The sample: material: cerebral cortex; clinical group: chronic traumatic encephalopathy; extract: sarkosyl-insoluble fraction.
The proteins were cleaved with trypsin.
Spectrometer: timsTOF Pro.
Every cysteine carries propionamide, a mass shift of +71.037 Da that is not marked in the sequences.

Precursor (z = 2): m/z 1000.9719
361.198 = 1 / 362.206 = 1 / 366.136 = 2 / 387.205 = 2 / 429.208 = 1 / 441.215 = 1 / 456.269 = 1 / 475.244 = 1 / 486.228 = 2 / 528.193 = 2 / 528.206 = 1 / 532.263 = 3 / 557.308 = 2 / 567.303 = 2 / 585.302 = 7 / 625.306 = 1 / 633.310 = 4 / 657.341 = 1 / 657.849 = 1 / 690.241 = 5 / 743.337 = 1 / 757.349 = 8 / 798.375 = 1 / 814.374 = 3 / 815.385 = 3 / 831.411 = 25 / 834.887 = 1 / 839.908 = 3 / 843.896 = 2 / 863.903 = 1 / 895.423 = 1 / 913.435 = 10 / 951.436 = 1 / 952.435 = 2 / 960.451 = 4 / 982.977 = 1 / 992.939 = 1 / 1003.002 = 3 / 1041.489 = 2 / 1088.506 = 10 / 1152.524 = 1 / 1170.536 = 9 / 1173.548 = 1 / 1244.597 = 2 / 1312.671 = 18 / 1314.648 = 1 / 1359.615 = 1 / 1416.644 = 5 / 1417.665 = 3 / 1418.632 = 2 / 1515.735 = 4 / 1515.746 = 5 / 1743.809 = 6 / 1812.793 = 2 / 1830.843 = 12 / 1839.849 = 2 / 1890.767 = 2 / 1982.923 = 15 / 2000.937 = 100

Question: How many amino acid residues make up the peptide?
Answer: Number of residues: 21.

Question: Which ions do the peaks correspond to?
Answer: y2 (361.198), b6 (429.208), y3 (475.244), b7 (486.228), y4 (532.263), a8 (557.308), b8 (585.302), y5 (633.310), b10 (757.349), b11 (814.374), y16^2 (815.385), y7 (831.411), y17-H2O^2 (834.887), y17^2 (843.896), y18-NH3^2 (863.903), b12-H2O (895.423), b12 (913.435), y20^2 (951.436), y8 (960.451), b13 (1041.489), y9 (1088.506), b14-H2O (1152.524), b14 (1170.536), y11 (1244.597), y12 (1359.615), y13 (1416.644), y14 (1515.735), y18 (1743.809), y19-H2O (1812.793), y19 (1830.843), p (2000.937)

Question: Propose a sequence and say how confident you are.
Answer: VASGGGGVGDGVQEPTTGNWR (confident)

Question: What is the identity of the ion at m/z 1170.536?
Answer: m/z: 1170.536 | Ion: b14 | Description: the first 14 residues (VASGGGGVGDGVQE), charge 1+

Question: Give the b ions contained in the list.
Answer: b6, b7, b8, b10, b11, b12, b13 and b14.